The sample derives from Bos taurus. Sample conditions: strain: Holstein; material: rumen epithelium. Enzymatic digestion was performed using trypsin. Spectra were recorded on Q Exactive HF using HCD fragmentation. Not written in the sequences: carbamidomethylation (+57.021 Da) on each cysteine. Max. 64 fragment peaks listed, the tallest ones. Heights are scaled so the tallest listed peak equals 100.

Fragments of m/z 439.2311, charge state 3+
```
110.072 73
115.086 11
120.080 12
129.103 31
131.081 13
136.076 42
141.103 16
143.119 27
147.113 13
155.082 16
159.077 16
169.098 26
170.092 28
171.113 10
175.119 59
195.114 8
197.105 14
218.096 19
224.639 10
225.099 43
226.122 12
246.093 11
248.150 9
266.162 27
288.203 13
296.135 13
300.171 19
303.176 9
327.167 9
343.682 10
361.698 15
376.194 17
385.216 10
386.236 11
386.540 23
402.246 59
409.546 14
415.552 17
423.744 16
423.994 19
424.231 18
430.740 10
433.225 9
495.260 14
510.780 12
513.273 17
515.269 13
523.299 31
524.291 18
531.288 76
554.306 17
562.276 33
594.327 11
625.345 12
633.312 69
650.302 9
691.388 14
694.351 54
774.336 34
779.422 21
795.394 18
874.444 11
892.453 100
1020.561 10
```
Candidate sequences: {"ASHKPTYENLR": "secure"}
Monoisotopic mass: 1314.6680 Da; Error: +2.6 ppm; Intensity explained: 53%; Protein's organism: Bos taurus; Precursor neutral mass: 1314.671 Da; Residues the ladder does not order: none
Annotation:
* 175.12 = y1+
* 288.20 = y2+
* 402.25 = y3+
* 531.29 = y4+
* 694.35 = y5+
* 795.39 = y6+
* 892.45 = y7+
* 510.78 = y8++
* 386.54 = y9+++
* 415.55 = y10+++
* 159.08 = b2+
* 296.14 = b3+
* 424.23 = b4+
* 385.22 = y3-NH3+
* 513.27 = y4-H2O+
* 874.44 = y7-H2O+
* 562.28 = b10-H2O++
* 131.08 = a2+
* 433.23 = parent-H2O+++
* 197.11 = internal SH-CO
* 225.10 = internal SH
* 266.16 = internal HK
* 110.07 = immonium H
* 136.08 = immonium Y